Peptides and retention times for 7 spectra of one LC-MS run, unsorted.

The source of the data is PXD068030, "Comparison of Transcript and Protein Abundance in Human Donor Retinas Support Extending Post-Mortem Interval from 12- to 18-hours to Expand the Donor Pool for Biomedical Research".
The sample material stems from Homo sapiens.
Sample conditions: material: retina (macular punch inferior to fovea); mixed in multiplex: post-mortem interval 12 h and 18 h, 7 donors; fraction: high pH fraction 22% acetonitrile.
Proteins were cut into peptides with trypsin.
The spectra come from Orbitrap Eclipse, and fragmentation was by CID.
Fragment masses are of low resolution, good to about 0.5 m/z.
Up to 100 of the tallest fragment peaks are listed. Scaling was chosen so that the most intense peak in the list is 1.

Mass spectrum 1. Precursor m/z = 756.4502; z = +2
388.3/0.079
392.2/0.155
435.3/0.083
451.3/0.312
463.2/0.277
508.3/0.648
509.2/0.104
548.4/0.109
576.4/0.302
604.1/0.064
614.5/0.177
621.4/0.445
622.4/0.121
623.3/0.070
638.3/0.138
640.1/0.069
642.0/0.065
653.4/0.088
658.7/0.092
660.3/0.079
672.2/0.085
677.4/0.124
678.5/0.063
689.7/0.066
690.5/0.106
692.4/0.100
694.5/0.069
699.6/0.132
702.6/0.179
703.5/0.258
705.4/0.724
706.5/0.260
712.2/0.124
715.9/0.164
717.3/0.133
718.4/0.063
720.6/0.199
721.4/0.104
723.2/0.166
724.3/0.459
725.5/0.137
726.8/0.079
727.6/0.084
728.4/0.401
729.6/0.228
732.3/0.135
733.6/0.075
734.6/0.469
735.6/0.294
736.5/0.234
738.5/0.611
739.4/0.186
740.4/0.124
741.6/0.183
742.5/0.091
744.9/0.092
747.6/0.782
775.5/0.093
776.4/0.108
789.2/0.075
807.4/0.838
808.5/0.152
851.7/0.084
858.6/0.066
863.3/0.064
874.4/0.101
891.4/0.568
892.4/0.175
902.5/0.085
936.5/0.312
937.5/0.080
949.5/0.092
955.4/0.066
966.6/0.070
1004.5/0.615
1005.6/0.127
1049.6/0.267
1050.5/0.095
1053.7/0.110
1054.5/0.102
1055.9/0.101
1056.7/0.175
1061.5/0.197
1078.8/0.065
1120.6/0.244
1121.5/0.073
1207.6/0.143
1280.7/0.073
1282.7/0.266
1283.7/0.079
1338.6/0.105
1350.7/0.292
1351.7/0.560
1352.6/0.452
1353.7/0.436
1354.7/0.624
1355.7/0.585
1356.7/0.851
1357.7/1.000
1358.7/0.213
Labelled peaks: 451.3 = y1 +K[TMTpro], 508.3 = y2 +G, 621.4 = y3 +I, 807.4 = y5 +GE, 936.5 = y6 +E, 1049.6 = y7 +L, 1120.6 = y8 +A, 392.2 = b1 +[TMTpro]-S, 463.2 = b2 +A, 576.4 = b3 +L, 705.4 = b4 +E, 891.4 = b6 +GE, 1004.5 = b7 +I, 1061.5 = b8 +G, 435.3 = a2, 548.4 = a3, 677.4 = a4, 747.6 = parent-H2O 2+, 509.2 = y2 isotope, 622.4 = y3 isotope, 706.5 = b4 isotope, 808.5 = y5 isotope, 892.4 = b6 isotope, 937.5 = y6 isotope, 1005.6 = b7 isotope, 1050.5 = y7 isotope, 1121.5 = y8 isotope
Best match: [TMTpro]-SALEGEIGK[TMTpro] [high]
Recorded at 49.7 min

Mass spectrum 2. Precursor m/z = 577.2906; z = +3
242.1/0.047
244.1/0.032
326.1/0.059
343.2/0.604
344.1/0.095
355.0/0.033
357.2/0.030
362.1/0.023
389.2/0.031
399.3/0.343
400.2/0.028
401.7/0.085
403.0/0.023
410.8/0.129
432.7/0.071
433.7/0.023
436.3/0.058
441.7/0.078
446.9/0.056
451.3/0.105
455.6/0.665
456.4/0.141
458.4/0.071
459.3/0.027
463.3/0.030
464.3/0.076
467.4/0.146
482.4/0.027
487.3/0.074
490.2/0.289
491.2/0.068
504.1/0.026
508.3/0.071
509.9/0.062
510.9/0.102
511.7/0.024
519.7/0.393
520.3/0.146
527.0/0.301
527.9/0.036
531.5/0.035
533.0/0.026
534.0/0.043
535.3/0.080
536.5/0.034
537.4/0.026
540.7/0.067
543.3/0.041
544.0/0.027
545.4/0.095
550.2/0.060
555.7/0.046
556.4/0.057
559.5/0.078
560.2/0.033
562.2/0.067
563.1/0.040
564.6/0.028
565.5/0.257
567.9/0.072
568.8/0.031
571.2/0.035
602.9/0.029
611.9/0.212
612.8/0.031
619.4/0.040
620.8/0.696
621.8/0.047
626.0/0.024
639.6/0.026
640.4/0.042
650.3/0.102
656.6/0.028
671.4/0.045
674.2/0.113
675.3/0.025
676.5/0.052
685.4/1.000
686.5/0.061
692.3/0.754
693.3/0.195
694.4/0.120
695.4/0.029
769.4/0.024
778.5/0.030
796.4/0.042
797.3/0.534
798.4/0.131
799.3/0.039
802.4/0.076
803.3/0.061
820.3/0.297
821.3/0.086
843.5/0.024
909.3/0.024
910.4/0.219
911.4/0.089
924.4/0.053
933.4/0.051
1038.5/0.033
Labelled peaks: 343.2 = y3 +PAR, 490.2 = y4 +F, 692.3 = y6 +DS, 820.3 = y7 +Q, 410.8 = y7 2+, 933.4 = y8 +L, 467.4 = y8 2+, 540.7 = y9 2+ +M[Oxidation], 436.3 = b1 +[TMTpro]-M, 535.3 = b2 +V, 650.3 = b3 +D, 797.3 = b4 +M[Oxidation], 399.3 = b4 2+, 910.4 = b5 +L, 1038.5 = b6 +Q, 519.7 = b6 2+, 620.8 = b8 2+ +DS, 401.7 = y7-H2O 2+, 510.9 = b6-H2O 2+, 611.9 = b8-H2O 2+, 685.4 = b9-H2O 2+, 491.2 = y4 isotope, 693.3 = y6 isotope, 798.4 = b4 isotope, 821.3 = y7 isotope, 911.4 = b5 isotope
Best match: [TMTpro]-MVDM[Oxidation]LQDSFPAR [fairly high]; [TMTpro]-M[Oxidation]VDMLQDSFPAR [very low]
The site of the modification is ambiguous.
Recorded at 63.5 min

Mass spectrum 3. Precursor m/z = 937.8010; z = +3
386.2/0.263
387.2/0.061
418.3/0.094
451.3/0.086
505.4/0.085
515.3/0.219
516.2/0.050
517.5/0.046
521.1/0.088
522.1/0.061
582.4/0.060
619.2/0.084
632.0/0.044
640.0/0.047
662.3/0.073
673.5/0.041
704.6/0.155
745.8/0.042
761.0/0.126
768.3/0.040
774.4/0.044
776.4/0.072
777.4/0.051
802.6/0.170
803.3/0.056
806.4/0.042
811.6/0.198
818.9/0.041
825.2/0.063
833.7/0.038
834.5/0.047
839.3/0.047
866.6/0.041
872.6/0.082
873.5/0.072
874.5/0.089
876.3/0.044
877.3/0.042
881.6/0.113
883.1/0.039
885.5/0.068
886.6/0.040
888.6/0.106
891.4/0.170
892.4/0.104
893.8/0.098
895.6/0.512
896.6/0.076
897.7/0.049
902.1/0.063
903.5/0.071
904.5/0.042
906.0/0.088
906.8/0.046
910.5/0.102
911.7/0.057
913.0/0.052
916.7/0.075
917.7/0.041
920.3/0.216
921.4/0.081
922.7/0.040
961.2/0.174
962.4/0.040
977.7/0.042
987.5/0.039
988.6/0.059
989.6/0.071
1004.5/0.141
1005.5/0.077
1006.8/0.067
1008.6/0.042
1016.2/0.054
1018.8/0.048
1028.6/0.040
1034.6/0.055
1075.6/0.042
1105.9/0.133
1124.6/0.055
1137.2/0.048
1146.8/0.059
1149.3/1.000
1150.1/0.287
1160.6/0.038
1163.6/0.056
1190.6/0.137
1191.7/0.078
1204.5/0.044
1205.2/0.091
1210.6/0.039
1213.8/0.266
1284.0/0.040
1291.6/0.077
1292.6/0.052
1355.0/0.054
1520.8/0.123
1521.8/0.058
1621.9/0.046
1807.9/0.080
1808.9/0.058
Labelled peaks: 386.2 = y3 +PNR, 515.3 = y4 +E, 662.3 = y5 +F, 776.4 = y6 +N, 891.4 = y7 +D, 1004.5 = y8 +L, 1190.6 = y9 +W, 1291.6 = y10 +T, 1105.9 = y18 2+, 418.3 = b1 +[TMTpro]-I, 505.4 = b2 +S, 673.5 = b4 +PA, 1034.6 = b7 +TM[Oxidation]L, 1163.6 = b8 +E, 704.6 = b10 2+ +DE, 1520.8 = b11 +I, 761.0 = b11 2+, 1621.9 = b12 +T, 811.6 = b12 2+, 1807.9 = b13 +W, 961.2 = b14 2+ +L, 1075.6 = b16 2+ +DN, 1149.3 = b17 2+ +F, 1213.8 = b18 2+ +E, 874.5 = y7-NH3, 987.5 = y8-NH3, 903.5 = b6-H2O, 802.6 = b12-H2O 2+, 895.6 = b13-H2O 2+, 387.2 = y3 isotope, 516.2 = y4 isotope, 892.4 = y7 isotope, 1005.5 = y8 isotope, 1191.7 = y9 isotope, 1292.6 = y10 isotope, 1521.8 = b11 isotope, 1808.9 = b13 isotope
Best match: [TMTpro]-ISPATM[Oxidation]LEDEITWLDNFEPNR [high]
Recorded at 107.5 min

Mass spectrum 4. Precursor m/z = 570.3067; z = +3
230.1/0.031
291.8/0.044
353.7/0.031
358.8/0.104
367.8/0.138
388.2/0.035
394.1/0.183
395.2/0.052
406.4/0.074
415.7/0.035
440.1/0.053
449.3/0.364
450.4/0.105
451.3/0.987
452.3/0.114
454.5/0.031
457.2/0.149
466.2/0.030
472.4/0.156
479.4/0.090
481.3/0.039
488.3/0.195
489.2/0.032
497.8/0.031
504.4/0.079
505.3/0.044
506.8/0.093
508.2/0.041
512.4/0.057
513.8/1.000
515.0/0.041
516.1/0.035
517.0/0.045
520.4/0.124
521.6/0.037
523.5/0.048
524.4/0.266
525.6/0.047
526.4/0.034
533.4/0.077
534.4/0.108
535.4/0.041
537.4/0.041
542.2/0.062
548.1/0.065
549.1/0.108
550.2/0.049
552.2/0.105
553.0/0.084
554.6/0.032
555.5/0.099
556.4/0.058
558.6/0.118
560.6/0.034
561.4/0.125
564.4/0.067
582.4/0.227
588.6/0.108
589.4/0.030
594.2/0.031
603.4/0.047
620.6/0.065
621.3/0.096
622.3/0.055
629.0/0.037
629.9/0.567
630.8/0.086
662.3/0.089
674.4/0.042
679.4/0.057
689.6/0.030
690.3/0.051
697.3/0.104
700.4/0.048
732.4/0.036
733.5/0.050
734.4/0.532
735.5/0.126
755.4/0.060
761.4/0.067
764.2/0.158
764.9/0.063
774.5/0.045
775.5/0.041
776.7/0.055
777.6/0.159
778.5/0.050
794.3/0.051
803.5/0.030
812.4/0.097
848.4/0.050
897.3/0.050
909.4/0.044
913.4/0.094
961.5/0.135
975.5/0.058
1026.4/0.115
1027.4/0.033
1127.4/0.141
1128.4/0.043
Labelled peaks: 451.3 = y1 +K[TMTpro], 582.4 = y2 +M, 697.3 = y3 +D, 812.4 = y4 +D, 975.5 = y5 +Y, 488.3 = y5 2+, 588.6 = y7 2+ +SI, 534.4 = b2 +[TMTpro]-TQ, 621.3 = b3 +S, 734.4 = b4 +I, 367.8 = b4 2+, 449.3 = b5 2+ +Y, 506.8 = b6 2+ +D, 1127.4 = b7 +D, 629.9 = b8 2+ +M, 679.4 = y3-H2O, 479.4 = y5-H2O 2+, 358.8 = b4-H2O 2+, 555.5 = b7-H2O 2+, 452.3 = y1 isotope, 535.4 = b2 isotope, 735.5 = b4 isotope, 1128.4 = b7 isotope
Best match: [TMTpro]-TQSIYDDMK[TMTpro] [high]
Recorded at 52.6 min

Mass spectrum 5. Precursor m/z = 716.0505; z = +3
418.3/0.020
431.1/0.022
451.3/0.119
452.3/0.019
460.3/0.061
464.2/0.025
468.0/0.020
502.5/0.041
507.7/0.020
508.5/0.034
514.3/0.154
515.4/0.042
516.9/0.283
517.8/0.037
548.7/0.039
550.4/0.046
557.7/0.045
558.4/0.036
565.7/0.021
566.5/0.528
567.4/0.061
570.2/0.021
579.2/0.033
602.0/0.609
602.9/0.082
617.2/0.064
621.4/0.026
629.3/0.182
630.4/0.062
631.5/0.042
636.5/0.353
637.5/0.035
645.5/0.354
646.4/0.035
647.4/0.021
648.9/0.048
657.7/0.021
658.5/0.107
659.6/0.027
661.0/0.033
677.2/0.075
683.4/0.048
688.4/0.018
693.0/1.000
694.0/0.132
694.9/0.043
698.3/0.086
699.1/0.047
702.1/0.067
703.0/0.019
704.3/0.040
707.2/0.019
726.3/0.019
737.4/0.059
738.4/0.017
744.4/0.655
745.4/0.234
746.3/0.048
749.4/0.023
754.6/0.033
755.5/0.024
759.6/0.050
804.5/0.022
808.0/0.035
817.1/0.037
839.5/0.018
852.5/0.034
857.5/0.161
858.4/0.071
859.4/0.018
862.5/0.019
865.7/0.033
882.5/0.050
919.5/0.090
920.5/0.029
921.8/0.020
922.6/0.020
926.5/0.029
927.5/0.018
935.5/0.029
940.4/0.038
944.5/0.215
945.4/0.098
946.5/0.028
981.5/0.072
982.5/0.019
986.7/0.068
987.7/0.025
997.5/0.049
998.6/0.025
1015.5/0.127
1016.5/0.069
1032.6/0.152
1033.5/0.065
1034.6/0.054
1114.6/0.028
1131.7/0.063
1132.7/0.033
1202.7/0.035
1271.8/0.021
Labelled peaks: 514.3 = y4, 629.3 = y5 +D, 744.4 = y6 +D, 857.5 = y7 +L, 944.5 = y8 +S, 1015.5 = y9 +A, 1114.6 = y10 +V, 418.3 = b1 +[TMTpro]-L, 862.5 = b4 +WEE, 919.5 = b5 +G, 1032.6 = b6 +I, 516.9 = b6 2+, 1131.7 = b7 +V, 566.5 = b7 2+, 1202.7 = b8 +A, 602.0 = b8 2+, 645.5 = b9 2+ +S, 1271.8 = b9-H2O, 636.5 = b9-H2O 2+, 693.0 = b10-H2O 2+, 515.4 = y4 isotope, 630.4 = y5 isotope, 745.4 = y6 isotope, 858.4 = y7 isotope, 920.5 = b5 isotope, 945.4 = y8 isotope, 1016.5 = y9 isotope, 1033.5 = b6 isotope, 1132.7 = b7 isotope
Best match: [TMTpro]-LWEEGIVASLDDPLER [high]
Recorded at 96.8 min

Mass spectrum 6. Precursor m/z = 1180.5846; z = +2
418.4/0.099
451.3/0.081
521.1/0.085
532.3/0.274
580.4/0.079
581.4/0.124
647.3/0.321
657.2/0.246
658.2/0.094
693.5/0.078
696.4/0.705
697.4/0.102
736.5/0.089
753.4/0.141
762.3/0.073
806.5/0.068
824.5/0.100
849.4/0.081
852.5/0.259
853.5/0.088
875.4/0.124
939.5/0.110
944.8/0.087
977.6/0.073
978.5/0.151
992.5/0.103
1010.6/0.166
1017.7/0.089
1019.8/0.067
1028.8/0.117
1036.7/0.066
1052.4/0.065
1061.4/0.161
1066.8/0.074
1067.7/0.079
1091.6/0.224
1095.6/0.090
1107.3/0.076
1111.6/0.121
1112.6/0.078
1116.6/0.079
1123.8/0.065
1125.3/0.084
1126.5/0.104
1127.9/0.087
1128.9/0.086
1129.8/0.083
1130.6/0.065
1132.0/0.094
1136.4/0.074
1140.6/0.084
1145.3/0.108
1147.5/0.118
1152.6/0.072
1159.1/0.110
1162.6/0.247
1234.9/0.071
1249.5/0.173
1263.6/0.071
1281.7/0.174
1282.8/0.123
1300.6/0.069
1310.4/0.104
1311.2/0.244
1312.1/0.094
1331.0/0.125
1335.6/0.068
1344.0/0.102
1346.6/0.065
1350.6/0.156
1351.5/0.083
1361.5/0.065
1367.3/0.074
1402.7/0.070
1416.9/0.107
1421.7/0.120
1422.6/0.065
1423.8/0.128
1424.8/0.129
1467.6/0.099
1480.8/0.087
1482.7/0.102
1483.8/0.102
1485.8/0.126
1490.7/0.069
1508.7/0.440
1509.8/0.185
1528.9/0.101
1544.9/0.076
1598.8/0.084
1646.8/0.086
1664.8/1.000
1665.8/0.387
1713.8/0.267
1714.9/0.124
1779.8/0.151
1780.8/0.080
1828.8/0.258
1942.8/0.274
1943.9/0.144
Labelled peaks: 532.3 = y4, 647.3 = y5 +D, 762.3 = y6 +D, 875.4 = y7 +L, 1061.4 = y8 +W, 1162.6 = y9 +T, 1249.5 = y10 +S, 1350.6 = y11 +T, 1421.7 = y12 +A, 1508.7 = y13 +S, 1664.8 = y15 +GV, 1779.8 = y16 +D, 1942.8 = y17 +Y, 418.4 = b1 +[TMTpro]-L, 581.4 = b2 +Y, 696.4 = b3 +D, 753.4 = b4 +G, 852.5 = b5 +V, 939.5 = b6 +S, 1010.6 = b7 +A, 1111.6 = b8 +T, 1485.8 = b11 +STW, 1598.8 = b12 +L, 1713.8 = b13 +D, 1828.8 = b14 +D, 1490.7 = y13-H2O, 992.5 = b7-H2O, 1281.7 = b10-H2O, 824.5 = a5, 697.4 = b3 isotope, 853.5 = b5 isotope, 1112.6 = b8 isotope, 1282.8 = b10-H2O isotope, 1351.5 = y11 isotope, 1422.6 = y12 isotope, 1509.8 = y13 isotope, 1665.8 = y15 isotope, 1714.9 = b13 isotope, 1780.8 = y16 isotope, 1943.9 = y17 isotope
Best match: [TMTpro]-LYDGVSATSTWLDDVEER [high]
Recorded at 86.0 min

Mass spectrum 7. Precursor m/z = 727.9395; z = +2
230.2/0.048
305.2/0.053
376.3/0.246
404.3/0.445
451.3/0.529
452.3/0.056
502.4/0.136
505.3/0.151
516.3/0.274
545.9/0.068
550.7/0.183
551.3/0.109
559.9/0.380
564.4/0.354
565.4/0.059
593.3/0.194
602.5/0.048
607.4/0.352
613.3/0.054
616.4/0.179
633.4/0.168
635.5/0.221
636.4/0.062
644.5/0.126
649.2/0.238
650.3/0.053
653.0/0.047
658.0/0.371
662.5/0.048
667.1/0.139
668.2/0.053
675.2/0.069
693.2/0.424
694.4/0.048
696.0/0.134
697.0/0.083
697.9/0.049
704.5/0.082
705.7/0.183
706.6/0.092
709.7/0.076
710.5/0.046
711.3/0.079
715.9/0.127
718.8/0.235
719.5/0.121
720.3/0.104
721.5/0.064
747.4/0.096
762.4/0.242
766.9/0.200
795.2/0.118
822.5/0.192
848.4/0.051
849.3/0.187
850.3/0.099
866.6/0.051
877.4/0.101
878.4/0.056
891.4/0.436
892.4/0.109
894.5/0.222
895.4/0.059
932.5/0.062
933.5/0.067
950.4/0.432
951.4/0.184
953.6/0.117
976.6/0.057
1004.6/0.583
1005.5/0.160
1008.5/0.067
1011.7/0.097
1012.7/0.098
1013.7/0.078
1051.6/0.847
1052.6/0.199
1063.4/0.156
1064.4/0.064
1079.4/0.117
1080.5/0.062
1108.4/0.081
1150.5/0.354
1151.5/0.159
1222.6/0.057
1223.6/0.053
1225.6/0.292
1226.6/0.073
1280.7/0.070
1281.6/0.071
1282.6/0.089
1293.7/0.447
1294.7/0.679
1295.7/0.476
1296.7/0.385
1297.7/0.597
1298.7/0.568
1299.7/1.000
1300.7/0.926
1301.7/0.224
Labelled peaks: 451.3 = y1 +K[TMTpro], 564.4 = y2 +I, 822.5 = y4 +EE, 950.4 = y5 +Q, 1051.6 = y6 +T, 404.3 = b1 +[TMTpro]-V, 505.3 = b2 +T, 633.4 = b3 +Q, 762.4 = b4 +E, 891.4 = b5 +E, 1004.6 = b6 +I, 932.5 = y5-H2O, 933.5 = y5-NH3, 616.4 = b3-NH3, 376.3 = a1, 976.6 = a6, 718.8 = parent-H2O 2+, 452.3 = y1 isotope, 565.4 = y2 isotope, 892.4 = b5 isotope, 951.4 = y5 isotope, 1005.5 = b6 isotope, 1052.6 = y6 isotope
Best match: [TMTpro]-VTQEEIK[TMTpro] [fairly high]
Recorded at 39.8 min